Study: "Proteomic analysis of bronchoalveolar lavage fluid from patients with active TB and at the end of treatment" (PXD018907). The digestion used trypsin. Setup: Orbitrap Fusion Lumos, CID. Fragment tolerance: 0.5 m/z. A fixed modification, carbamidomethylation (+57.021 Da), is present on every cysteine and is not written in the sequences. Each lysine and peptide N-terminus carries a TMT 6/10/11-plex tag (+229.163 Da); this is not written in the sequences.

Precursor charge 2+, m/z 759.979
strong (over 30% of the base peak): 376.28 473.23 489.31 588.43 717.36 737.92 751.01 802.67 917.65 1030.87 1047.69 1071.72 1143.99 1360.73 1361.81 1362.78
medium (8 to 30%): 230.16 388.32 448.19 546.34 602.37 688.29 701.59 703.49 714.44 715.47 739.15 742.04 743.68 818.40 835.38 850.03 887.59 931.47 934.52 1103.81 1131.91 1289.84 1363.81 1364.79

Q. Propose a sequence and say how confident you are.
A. SATLDTLVLK
How sure: 0.99

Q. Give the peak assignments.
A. 802.67 y5; 717.36 b5; 751.01 parent-H2O 2+; 489.31 y2 or b3; 1030.87 y7; 376.28 y1; 588.43 y3; 917.65 y6; 701.59 y4; 931.47 b7; 818.40 b6; 1131.91 y8; 388.32 b2; 602.37 b4

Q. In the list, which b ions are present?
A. b2, b4, b5, b6 and b7.

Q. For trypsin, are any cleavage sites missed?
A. Missed sites: 0.

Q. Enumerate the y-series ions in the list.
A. y1, y3, y4, y5, y6, y7 and y8.

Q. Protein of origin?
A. Leucine-rich alpha-2-glycoprotein (LRG1, P02750), residues 139 to 148.